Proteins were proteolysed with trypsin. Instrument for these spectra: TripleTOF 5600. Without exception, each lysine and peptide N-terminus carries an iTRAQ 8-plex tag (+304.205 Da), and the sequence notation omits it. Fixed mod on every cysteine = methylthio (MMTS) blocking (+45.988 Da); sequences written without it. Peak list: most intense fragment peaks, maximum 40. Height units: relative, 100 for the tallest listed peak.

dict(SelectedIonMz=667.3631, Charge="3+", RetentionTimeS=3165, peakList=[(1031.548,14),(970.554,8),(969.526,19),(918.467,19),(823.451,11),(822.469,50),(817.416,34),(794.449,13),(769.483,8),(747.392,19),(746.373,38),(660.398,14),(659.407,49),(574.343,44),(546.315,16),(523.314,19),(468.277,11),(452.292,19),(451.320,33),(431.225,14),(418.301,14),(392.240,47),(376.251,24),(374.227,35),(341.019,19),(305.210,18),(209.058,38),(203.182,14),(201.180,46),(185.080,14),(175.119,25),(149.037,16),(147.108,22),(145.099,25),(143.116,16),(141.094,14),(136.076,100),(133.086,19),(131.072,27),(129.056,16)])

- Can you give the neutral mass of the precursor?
  First m/z − 1.00728, then × 3: 1999.067 Da.

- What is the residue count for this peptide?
  16 residues in total.

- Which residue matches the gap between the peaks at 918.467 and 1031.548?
  Between the peaks lies a gap of 113.081, matching leucine or isoleucine (L/I), for which the residue mass is 113.084.

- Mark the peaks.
  y1 at 175.119, y7 at 746.373, y8 at 817.416, y9 at 918.467, y10 at 1031.548, b1 at 392.240, b3 at 546.315, b4 at 659.407, b5 at 822.469, b6 at 969.526, y14-H2O++ at 747.392, PGLY internal at 431.225, imm Y at 136.076, tag ion at 305.210

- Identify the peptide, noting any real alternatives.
  1. SPGLYFLTAGDQGTLR (prob. 0.99)

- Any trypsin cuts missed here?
  No, none.